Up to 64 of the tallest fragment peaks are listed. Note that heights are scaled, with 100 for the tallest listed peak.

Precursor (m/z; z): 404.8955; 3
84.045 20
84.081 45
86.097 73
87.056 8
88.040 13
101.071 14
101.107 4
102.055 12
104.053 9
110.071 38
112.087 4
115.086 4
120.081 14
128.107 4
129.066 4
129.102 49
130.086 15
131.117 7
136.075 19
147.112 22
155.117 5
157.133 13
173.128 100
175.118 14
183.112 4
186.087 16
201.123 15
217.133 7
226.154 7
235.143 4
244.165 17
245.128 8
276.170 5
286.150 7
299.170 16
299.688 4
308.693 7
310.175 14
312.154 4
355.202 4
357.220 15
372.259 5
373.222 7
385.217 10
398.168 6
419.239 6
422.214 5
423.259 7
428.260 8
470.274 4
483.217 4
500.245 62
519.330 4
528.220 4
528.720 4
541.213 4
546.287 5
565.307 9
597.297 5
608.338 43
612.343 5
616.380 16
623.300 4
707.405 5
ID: REVDPPFKPK [99%]
Modifications: none; Molecular formula: C56H89N15O15; Precursor mass error: -1.3 ppm; Share of listed intensity explained: 41%; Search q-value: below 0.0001; Protein: Protein kinase C (PRKCD, A0A671VBB5); Residues: 635-644; Measured neutral mass: 1211.665 Da
Interpreted peaks: 84.045: E-H2O immonium, 84.081: K-NH3 immonium, 88.040: D immonium, 101.107: K immonium, 102.055: E immonium, 112.087: R-NH3 immonium, 120.081: F immonium, 129.102: y1-H2O, 130.086: y1-NH3, 147.112: y1, 226.154: y2-H2O, 244.165: y2, 286.150: b2, 308.693: y5++, 312.154: int(VDP), 357.220: y6++, 372.259: y3, 373.222: int(PFK), 385.217: b3, 470.274: int(PPFK), 483.217: b4-NH3, 500.245: b4, 519.330: y4, 597.297: b5, 616.380: y5

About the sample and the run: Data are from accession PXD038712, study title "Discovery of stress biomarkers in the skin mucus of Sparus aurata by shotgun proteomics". The material is from Sparus aurata. Protein digestion was performed with trypsin. The peptides were measured on Q Exactive.